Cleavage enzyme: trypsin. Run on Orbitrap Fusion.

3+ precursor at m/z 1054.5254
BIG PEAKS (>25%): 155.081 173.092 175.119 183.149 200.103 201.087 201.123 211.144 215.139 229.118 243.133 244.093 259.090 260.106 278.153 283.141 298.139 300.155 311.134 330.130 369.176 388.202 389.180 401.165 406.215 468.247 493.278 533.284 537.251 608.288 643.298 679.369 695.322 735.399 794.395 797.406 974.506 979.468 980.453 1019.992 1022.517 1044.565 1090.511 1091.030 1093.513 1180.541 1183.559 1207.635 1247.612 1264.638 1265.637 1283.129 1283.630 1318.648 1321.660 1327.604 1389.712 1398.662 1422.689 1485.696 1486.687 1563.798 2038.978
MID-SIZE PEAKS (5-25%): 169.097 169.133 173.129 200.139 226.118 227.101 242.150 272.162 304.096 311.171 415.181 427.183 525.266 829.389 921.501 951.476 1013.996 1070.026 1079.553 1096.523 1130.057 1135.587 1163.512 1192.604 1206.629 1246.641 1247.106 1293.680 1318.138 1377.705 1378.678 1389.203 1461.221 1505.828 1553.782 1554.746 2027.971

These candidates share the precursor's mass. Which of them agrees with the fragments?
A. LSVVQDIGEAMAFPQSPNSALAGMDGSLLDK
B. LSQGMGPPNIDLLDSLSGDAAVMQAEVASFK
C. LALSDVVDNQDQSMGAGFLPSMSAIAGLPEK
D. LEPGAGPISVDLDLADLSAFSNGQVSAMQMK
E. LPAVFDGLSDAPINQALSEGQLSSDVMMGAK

The answer is LEPGAGPISVDLDLADLSAFSNGQVSAMQMK, option D. Matched ions (b and y): 2 for A, 1 for B, 1 for C, 20 for D and 3 for E.

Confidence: firm
Peak identities: 278.153 y2 | 406.215 y3 | 537.251 y4 | 608.288 y5 | 695.322 y6 | 794.395 y7 | 979.468 y9 | 1093.513 y10 | 1180.541 y11 | 1327.604 y12 | 1398.662 y13 | 1485.696 y14 | 243.133 b2 | 468.247 b5 | 525.266 b6 | 735.399 b8 | 921.501 b10 | 1264.638 b13 | 1377.705 b14 | 1563.798 b16 | 388.202 y3-18 | 389.180 y3-17 | 1163.512 y11-17 | 1246.641 b13-18 | 215.139 a2 | 226.118 int. PGA | 272.162 int. LSA | 283.141 int. PGAG | 300.155 int. DLA | 415.181 int. DLAD | 493.278 int. PGAGPI | 1265.637 b13+i | 1486.687 y14+i
Looks chimeric with: AEEAQAAGADIVGAEDLMETIQSGKIEFDR (3+, m/z 1055.50): 175.119 y1 | 201.087 b2 | 330.130 b3 | 401.165 b4 | 1079.553 y9 | 1183.559 b13 | 1293.680 y11 | 2038.978 y18